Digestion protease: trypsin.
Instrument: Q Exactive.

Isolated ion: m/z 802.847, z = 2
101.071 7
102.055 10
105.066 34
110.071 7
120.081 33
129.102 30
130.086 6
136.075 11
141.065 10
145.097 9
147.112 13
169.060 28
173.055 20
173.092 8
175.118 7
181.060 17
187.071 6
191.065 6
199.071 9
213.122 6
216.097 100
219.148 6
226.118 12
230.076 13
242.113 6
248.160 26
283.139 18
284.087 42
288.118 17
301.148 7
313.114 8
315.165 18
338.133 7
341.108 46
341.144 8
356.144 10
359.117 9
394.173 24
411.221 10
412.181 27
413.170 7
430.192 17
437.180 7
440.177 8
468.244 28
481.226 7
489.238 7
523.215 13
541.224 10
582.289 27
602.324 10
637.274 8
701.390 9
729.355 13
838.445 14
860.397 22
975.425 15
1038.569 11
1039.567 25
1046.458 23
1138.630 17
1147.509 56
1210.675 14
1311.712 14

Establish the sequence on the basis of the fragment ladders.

Charge 2+ and m/z 802.847 put the neutral mass of the precursor at 1603.679 Da.

y ladder, starting at 19.018 for water plus a proton, read from the C-terminus:
y1 147.112: +128.094 = K
y2 248.160: +101.048 = T
y3 411.221: +163.061 = Y
y4 468.244: +57.023 = G
y5 582.289: +114.045 = N
y6 729.355: +147.066 = F
y7 860.397: +131.042 = M
y8 975.425: +115.028 = D
y9 1046.458: +71.033 = A
y10 1147.509: +101.051 = T
Between the last y ion and the whole peptide (MH+): 457.18 = an unresolved gap

b ladder from the N-terminus, baseline proton = 1.007:
b 187.071: +186.064 = possibly W, or A + D, or E + G (order not shown)
b 359.117: +172.046 = possibly D + G (order not shown)

The complement of y 1147.509 lies 99.07 from b 359.117: V

The steps fix {186.064}{172.046}VTADMFNGYTK, where a mass stands for residues that they leave open.

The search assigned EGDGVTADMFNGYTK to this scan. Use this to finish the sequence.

Gap 186.064 -> EG (186.064)
Gap 172.046 -> DG (172.048)
The peptide's calculated mass is 1603.682 Da.

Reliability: almost certain
Assigned peaks: 102.055 -> a1 | 120.081 -> imm F | 129.102 -> y1-H2O | 130.086 -> y1-NH3 | 136.075 -> imm Y | 145.097 -> internal TA-CO | 147.112 -> y1 | 169.060 -> b2-H2O | 173.055 -> internal GD | 173.092 -> internal TA | 187.071 -> b2 | 230.076 -> internal GDG | 248.160 -> y2 | 284.087 -> b3-H2O | 288.118 -> internal TAD | 341.108 -> b4-H2O | 359.117 -> b4 | 411.221 -> y3 | 440.177 -> b5-H2O | 468.244 -> y4 | 541.224 -> b6-H2O | 582.289 -> y5 | 729.355 -> y6 | 860.397 -> y7 | 975.425 -> y8 | 1046.458 -> y9 | 1147.509 -> y10